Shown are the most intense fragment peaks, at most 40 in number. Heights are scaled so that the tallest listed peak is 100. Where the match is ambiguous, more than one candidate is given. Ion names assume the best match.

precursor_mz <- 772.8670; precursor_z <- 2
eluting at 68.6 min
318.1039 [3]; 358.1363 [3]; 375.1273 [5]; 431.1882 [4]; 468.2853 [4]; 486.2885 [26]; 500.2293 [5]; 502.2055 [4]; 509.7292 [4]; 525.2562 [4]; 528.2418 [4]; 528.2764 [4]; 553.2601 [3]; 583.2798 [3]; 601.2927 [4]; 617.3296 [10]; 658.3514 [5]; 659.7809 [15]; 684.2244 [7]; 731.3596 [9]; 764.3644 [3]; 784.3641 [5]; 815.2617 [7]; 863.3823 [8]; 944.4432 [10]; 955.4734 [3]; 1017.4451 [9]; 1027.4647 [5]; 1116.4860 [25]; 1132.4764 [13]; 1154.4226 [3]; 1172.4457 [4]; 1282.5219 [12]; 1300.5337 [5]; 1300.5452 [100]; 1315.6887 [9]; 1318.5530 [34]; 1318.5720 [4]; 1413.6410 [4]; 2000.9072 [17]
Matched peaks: y4 at 486.29 | y7 +DDM[+15.9949] at 863.38 | y9 +GP at 1017.45 | y10 +D at 1132.48 | y11 +W at 1318.55 | y11++ at 659.78 | b4 at 528.28 | y11-H2O at 1300.55
Plausible peptides:
#1 ILWDGPDDM[+15.9949]PLEK 90%
Calculated mass: 1543.7228 Da; Precursor error: -2.2 ppm; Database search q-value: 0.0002; Neutral mass: 1543.719 Da

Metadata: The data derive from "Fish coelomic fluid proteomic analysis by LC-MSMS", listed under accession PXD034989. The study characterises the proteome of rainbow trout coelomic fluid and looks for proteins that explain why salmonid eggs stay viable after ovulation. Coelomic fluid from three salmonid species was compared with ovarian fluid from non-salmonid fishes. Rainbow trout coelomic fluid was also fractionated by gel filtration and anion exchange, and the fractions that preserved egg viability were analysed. Peptides were produced with trypsin as the protease. The peptides were measured on timsTOF Pro.